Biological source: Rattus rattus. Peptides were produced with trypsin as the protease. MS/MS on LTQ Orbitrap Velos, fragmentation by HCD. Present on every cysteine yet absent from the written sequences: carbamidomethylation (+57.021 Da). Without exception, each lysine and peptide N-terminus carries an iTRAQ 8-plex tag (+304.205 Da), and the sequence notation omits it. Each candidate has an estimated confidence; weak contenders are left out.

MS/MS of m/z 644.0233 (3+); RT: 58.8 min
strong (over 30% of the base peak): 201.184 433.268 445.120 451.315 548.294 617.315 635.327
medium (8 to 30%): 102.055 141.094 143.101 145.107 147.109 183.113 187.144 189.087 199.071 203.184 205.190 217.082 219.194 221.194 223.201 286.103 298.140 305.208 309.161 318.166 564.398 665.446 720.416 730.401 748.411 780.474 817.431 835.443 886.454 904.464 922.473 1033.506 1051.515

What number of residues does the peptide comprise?
Its length is 12 residues.

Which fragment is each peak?
102.055 (immonium E), 189.087 (internal SE-CO), 199.071 (internal SE-H2O), 217.082 (internal SE), 305.208 (whole tag), 433.268 (b1), 451.315 (y1), 548.294 (b2), 564.398 (y2), 617.315 (b3-H2O), 635.327 (b3), 665.446 (y3), 720.416 (a4), 730.401 (b4-H2O), 748.411 (b4), 780.474 (y4), 817.431 (b5-H2O), 835.443 (b5), 904.464 (b6-H2O), 922.473 (b6), 1033.506 (b7-H2O), 1051.515 (b7)

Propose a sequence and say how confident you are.
QDSLSSEVDTLK
Chance of being right: 0.99
Next best: none

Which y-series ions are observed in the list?
y1, y2, y3 and y4.

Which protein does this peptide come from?
Golgin A3 (Golga3, D3ZLD5, Rattus norvegicus), residues 459 to 470.

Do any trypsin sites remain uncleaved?
No, none.

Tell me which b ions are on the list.
b1, b2, b3, b4, b5, b6 and b7.